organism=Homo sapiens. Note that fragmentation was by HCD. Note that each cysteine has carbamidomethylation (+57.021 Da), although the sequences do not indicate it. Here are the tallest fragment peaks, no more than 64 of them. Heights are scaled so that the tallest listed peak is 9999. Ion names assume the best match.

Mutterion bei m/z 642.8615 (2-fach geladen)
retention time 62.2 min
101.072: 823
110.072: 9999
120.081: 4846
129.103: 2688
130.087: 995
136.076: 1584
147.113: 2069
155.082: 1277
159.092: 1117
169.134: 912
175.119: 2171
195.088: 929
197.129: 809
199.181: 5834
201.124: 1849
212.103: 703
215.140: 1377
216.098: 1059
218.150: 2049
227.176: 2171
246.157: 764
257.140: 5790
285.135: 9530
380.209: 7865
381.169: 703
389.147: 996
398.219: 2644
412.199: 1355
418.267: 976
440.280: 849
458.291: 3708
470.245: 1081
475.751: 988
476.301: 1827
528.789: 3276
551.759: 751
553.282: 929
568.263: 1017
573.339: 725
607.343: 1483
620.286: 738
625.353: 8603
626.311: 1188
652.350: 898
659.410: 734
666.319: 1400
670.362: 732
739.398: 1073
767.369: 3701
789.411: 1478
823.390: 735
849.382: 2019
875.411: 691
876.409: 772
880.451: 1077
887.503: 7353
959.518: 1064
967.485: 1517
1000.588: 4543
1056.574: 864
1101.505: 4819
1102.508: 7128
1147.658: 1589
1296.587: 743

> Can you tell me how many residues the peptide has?
It has 11 residues.

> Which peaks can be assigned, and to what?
{"147.113": "y1 +K", "218.150": "y2 +A", "418.267": "y4 +TV", "659.410": "y6 +LQ", "887.503": "y8 +PM", "1000.588": "y9 +L", "1147.658": "y10 +F", "285.135": "b2 +HF", "398.219": "b3 +L", "626.311": "b5 +PM", "739.398": "b6 +L", "129.103": "y1-H2O", "130.087": "y1-NH3", "201.124": "y2-NH3", "380.209": "b3-H2O", "475.751": "b8-H2O++", "257.140": "a2", "470.245": "PMLQ internal", "670.362": "PMLQTV internal", "101.072": "immonium Q", "110.072": "immonium H", "120.081": "immonium F"}

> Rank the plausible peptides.
HFLPMLQTVAK (high, 99%)

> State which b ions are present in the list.
b2, b3, b5 and b6.

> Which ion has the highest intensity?
m/z 110.072 is labelled immonium H, which refers to the immonium ion of histidine.